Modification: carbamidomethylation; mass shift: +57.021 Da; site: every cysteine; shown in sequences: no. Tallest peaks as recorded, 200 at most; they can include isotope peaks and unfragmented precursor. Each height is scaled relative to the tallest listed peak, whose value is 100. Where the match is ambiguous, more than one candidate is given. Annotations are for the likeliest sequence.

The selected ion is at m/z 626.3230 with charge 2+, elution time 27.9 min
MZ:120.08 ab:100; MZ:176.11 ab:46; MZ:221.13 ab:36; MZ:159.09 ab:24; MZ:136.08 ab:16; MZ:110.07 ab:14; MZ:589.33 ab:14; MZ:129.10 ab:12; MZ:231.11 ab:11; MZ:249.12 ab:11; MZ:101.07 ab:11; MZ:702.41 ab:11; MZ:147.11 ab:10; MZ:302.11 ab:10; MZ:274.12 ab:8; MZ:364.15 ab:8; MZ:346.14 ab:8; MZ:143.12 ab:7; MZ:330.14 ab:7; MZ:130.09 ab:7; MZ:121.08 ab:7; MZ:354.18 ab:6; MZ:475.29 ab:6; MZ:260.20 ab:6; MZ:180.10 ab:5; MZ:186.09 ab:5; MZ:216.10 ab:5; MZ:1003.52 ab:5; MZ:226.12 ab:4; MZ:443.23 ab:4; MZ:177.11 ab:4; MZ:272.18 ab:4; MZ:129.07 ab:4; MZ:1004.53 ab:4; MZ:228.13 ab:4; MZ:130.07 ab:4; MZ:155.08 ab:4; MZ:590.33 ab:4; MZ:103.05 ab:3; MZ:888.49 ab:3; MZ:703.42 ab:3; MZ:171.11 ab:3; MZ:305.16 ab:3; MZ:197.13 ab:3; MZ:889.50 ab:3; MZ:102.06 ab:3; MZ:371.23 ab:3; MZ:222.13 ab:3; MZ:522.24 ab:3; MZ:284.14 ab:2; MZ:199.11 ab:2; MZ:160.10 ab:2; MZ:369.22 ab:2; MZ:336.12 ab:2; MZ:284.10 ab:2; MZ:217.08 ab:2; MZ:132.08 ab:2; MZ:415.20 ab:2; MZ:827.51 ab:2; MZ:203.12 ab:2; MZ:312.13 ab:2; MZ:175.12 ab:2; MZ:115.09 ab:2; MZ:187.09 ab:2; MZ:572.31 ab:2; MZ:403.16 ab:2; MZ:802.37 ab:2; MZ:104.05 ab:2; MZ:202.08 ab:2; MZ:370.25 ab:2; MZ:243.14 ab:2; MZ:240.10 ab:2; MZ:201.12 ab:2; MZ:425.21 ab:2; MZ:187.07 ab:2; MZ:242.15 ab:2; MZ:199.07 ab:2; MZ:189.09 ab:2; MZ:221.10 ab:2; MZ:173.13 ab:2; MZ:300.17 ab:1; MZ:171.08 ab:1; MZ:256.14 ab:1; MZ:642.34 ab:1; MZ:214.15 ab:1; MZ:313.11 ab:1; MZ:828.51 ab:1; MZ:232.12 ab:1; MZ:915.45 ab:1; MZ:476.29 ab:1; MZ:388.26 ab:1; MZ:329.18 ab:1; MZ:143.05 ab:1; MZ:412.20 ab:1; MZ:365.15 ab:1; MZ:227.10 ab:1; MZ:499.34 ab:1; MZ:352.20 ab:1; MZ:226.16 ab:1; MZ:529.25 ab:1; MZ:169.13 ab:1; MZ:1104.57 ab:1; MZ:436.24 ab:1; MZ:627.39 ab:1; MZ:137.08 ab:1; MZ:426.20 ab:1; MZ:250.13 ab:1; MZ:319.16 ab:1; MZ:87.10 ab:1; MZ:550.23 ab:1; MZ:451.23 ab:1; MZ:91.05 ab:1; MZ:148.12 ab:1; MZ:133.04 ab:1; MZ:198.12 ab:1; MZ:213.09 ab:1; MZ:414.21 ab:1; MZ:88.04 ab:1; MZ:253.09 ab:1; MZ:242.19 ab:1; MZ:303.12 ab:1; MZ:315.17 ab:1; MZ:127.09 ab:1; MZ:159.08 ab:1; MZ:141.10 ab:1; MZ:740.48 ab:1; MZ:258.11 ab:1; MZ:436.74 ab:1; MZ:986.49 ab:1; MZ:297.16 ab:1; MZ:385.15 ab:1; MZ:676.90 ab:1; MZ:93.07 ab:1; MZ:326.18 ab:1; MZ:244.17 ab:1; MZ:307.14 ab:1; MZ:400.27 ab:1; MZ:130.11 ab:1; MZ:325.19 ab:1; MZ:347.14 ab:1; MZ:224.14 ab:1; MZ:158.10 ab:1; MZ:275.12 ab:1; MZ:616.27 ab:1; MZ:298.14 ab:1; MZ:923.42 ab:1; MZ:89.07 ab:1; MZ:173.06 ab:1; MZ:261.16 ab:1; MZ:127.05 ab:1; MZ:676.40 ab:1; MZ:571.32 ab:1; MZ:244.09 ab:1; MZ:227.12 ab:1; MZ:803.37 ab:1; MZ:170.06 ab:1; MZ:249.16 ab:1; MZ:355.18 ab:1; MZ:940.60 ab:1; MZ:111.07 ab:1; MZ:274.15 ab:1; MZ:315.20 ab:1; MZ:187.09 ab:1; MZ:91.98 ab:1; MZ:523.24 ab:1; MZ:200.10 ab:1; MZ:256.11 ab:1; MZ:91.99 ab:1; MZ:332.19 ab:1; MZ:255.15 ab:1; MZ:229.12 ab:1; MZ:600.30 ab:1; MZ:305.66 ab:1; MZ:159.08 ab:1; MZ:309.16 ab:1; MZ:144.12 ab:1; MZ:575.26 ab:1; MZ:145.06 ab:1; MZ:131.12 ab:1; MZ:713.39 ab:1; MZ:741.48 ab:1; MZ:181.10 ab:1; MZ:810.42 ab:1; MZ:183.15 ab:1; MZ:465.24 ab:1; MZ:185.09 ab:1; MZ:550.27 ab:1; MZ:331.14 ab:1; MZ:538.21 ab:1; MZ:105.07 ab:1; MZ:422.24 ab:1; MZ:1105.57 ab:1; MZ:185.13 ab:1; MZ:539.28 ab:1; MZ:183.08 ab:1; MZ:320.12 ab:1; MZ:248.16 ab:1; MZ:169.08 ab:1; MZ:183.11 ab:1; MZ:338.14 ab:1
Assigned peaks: 147.11 y1, 260.20 y2, 388.26 y3, 475.29 y4, 589.33 y5, 702.41 y6, 888.49 y7, 1003.52 y8, 1104.57 y9, 249.12 b2, 364.15 b3, 550.23 b4, 129.10 y1-H2O, 130.09 y1-NH3, 242.19 y2-H2O, 370.25 y3-H2O, 371.23 y3-NH3, 571.32 y5-H2O, 572.31 y5-NH3, 436.24 y7-NH3^2, 986.49 y8-NH3, 231.11 b2-H2O, 346.14 b3-H2O, 221.13 a2, 522.24 a4, 189.09 internal-TD-CO, 199.07 internal-TD-H2O, 202.08 internal-NS, 214.15 internal-QI-CO, 216.10 internal-SQ, 217.08 internal-TD, 228.13 internal-IN, 242.15 internal-QI, 272.18 internal-WI-CO, 274.12 internal-DW-CO, 297.16 internal-INS-H2O, 300.17 internal-WI, 302.11 internal-DW, 312.13 internal-NSQ-H2O, 315.17 internal-INS, 329.18 internal-SQI, 330.14 internal-NSQ, 385.15 internal-TDW-H2O, 403.16 internal-TDW, 414.21 internal-WIN, 415.20 internal-DWI, 443.23 internal-INSQ, 88.04 imm(D), 101.07 imm(Q), 120.08 imm(F), 159.09 imm(W), 121.08 imm(F) 13C, 130.11 y1-H2O 13C, 148.12 y1 13C, 160.10 imm(W) 13C, 222.13 a2 13C, 232.12 b2-H2O 13C, 250.13 b2 13C, 275.12 internal-DW-CO 13C, 303.12 internal-DW 13C, 331.14 internal-NSQ 13C, 347.14 b3-H2O 13C, 365.15 b3 13C, 436.74 y7-NH3^2 13C, 476.29 y4 13C, 523.24 a4 13C, 590.33 y5 13C, 703.42 y6 13C, 889.50 y7 13C, 1004.53 y8 13C, 1105.57 y9 13C
ID: FTDWINSQIK (99%)
Modified residues: none | Precursor error: +1.5 ppm | Bond coverage: 9 of 9 | Residues the ladder does not order: none
Likely interfering peptide: AVPGAQPWQLSLQVRPK [z=3] - 171.11 b2, 244.17 y2, 325.19 b4, 400.27 y3, 499.34 y4, 627.39 y5, 740.48 y6, 827.51 y7, 940.60 y8

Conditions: Cultures in LB with 2% salt (LBs20) at 25°C harvested at several OD600 values or grown in M9va with salmon serum; pellet and secretome separated, bead homogenization, TCA precipitation, trypsin digestion, nanoLC-MS/MS on Ultimate 3000 with Q Exactive. Recorded for this sample: organism: Vibrio anguillarum. Protease used: trypsin. Fragmentation: HCD; instrument: Q Exactive.